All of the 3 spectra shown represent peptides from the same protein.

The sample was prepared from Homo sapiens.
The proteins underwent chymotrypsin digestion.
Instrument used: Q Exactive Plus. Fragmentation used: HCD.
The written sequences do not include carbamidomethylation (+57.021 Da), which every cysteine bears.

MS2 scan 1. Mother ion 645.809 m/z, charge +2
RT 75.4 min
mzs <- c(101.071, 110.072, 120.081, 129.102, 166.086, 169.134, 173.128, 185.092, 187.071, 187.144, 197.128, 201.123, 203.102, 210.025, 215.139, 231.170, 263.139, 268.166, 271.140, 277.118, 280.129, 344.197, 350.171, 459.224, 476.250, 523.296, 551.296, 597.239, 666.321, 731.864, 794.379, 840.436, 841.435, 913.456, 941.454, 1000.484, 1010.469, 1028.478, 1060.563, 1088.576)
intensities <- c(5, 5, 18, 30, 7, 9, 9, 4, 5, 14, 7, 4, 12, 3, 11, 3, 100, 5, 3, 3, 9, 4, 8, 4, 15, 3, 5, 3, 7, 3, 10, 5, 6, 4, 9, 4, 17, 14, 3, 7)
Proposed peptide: TLQAHDQFSPF 99%
Ion assignments: 263.139 -> y2; 120.081 -> imm. F; 1010.469 -> b9-H2O; 1028.478 -> b9; 187.144 -> a2; 215.139 -> b2; 794.379 -> b7; 941.454 -> b8; 350.171 -> y3; 666.321 -> b6; 197.128 -> b2-H2O; 166.086 -> y1; 101.071 -> imm. Q; 110.072 -> imm. H; 551.296 -> b5; 185.092 -> int SP; 913.456 -> a8; 1000.484 -> a9; 523.296 -> a5

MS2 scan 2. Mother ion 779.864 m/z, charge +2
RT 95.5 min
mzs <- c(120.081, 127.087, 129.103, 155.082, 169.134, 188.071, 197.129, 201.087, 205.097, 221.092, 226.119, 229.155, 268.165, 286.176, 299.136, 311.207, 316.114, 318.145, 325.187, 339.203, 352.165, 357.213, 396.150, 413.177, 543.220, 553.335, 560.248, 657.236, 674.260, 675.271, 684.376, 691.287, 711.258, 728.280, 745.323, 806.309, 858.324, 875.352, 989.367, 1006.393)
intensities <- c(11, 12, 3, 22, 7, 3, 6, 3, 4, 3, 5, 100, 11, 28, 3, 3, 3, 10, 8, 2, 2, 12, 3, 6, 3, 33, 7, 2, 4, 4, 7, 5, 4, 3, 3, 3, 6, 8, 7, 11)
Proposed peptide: AEDPSNNFMPVAGPL 99%
Ion assignments: 229.155 -> y2; 553.335 -> y6; 286.176 -> y3; 155.082 -> int GP; 127.087 -> int GP-CO; 357.213 -> y4; 1006.393 -> b9; 120.081 -> imm. F; 268.165 -> y3-H2O; 875.352 -> b8; 325.187 -> int PVAG; 560.248 -> int PSNNF; 169.134 -> int PV-CO; 684.376 -> y7; 989.367 -> b9-NH3; 858.324 -> b8-NH3; 413.177 -> int PSNN; 197.129 -> int PV; 226.119 -> int AGP; 691.287 -> int PSNNFM; 711.258 -> b7-NH3; 299.136 -> int PSN; 201.087 -> b2; 728.280 -> b7; 316.114 -> b3; 339.203 -> y4-H2O

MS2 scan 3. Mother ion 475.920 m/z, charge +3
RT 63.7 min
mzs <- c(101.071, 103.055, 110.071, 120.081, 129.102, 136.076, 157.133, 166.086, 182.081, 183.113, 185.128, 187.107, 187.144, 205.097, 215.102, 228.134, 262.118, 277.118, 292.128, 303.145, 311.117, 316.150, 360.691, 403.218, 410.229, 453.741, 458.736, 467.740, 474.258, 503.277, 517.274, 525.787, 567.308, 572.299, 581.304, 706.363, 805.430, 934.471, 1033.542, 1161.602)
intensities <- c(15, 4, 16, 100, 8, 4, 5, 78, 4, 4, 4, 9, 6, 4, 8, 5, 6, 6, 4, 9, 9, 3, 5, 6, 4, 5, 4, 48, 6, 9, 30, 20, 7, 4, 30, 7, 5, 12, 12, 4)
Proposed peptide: VDTPRHVEVQVF 99%
Ion assignments: 120.081 -> imm. F; 166.086 -> y1; 467.740 -> b8^2; 581.304 -> b10^2; 517.274 -> b9^2; 110.071 -> imm. H; 101.071 -> imm. Q; 1033.542 -> b9; 934.471 -> b8; 187.107 -> a2; 215.102 -> b2; 706.363 -> b6; 403.218 -> b7^2; 228.134 -> int VQ; 805.430 -> b7; 1161.602 -> b10; 572.299 -> b10-H2O^2; 458.736 -> b8-H2O^2; 316.150 -> b3

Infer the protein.
Methylcrotonoyl-CoA carboxylase subunit alpha, mitochondrial (MCCC1, Q96RQ3).

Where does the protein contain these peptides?
VDTPRHVEVQVF (250-261), AEDPSNNFMPVAGPL (388-402), TLQAHDQFSPF (527-537).

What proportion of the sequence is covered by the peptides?
38 of 725 residues, which is 5%.